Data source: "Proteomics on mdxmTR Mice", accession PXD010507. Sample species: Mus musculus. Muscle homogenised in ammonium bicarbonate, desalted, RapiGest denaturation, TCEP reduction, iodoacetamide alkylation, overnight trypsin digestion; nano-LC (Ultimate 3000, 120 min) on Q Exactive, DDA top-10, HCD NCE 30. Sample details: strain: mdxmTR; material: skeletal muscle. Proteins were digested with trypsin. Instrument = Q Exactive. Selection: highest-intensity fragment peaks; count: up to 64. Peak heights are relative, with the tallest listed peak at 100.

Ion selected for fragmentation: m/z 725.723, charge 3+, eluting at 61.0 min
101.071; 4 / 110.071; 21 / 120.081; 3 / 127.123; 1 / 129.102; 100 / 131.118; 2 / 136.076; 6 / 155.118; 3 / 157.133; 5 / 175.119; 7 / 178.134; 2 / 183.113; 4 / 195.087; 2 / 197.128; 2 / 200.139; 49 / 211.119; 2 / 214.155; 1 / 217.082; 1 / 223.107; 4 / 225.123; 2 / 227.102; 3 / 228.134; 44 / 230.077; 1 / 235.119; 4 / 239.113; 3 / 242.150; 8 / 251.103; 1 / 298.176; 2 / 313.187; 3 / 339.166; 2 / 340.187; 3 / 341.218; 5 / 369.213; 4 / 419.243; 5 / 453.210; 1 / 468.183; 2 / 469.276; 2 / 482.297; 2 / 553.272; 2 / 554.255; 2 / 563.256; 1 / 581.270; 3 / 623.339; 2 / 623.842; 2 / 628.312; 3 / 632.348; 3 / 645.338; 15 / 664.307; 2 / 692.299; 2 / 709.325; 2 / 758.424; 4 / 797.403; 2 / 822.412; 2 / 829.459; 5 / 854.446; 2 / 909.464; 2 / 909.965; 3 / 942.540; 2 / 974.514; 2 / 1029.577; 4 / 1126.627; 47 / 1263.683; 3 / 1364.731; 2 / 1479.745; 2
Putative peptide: (+57.02)-VAIQLNDTHPSLAIPELMR
Confidence in the match: 70%
Observed mass: 2174.147 Da
Interpreted peaks:
* 101.071 = imm. Q
* 110.071 = imm. H
* 129.102 = a(1)
* 175.119 = y(1)
* 200.139 = a(2)
* 211.119 = internal TH-CO
* 214.155 = internal IQ-CO
* 217.082 = internal DT
* 227.102 = internal PE
* 228.134 = b(2)
* 230.077 = internal ND
* 235.119 = internal HP
* 239.113 = internal TH
* 242.150 = internal IQ
* 298.176 = internal PSL
* 313.187 = internal AIQ
* 340.187 = internal IPE
* 341.218 = b(3)
* 369.213 = internal PSLA
* 419.243 = y(3)
* 468.183 = internal NDTH
* 469.276 = b(4)
* 482.297 = internal PSLAI
* 623.339 = y(11)-H2O^2
* 623.842 = y(11)-H2O^2 13C
* 628.312 = y(5)-NH3
* 632.348 = y(11)^2
* 645.338 = y(5)
* 758.424 = y(6)
* 797.403 = y(14)^2
* 829.459 = y(7)
* 909.464 = y(16)-NH3^2
* 909.965 = y(16)-NH3^2 13C
* 942.540 = y(8)
* 974.514 = y(17)^2
* 1029.577 = y(9)
* 1126.627 = y(10)
* 1263.683 = y(11)
* 1364.731 = y(12)